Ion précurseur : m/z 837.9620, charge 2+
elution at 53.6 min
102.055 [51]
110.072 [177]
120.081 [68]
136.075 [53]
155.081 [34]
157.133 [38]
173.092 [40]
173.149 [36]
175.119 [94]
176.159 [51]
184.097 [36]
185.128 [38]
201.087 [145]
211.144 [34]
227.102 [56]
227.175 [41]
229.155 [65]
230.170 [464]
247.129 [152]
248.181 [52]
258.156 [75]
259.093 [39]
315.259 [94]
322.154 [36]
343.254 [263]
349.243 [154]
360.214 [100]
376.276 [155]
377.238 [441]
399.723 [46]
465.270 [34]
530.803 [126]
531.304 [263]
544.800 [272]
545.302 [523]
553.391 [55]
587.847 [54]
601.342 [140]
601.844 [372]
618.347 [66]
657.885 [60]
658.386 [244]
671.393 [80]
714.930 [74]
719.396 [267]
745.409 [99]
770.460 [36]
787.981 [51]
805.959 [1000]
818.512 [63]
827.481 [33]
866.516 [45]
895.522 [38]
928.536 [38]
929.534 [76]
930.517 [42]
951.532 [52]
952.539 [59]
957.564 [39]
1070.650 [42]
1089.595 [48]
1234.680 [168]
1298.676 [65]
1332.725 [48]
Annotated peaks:
175.12 y1
322.15 y2
930.52 y8
1298.68 y12
377.24 b1
745.41 b5
957.56 b7
1070.65 b8
258.16 y2-64
1234.68 y12-64
349.24 a1
805.96 parent-64^2
102.06 immonium E
120.08 immonium F
230.17 whole tag
Call: [TMT6plex]-FPGVDVLLGPEM[Oxidation]R
Assignment confidence: high
Precursor mass error: +4.8 ppm
Bond coverage: 6 of 12
Protein match: Carbamoyl phosphate synthase large chain (carB, A0ABX6NID7)
Location: 918-930
Taxon: Oceanidesulfovibrio marinus
Residues the ladder does not order: P2-D5, V6-L7, G9-E11

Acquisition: Taxonomy: Oceanidesulfovibrio marinus. Recorded for this sample: run type: fraction series; strain: CS1; material: cells. Digest: trypsin. Instrument used: Q Exactive Plus. Fragmentation used: HCD.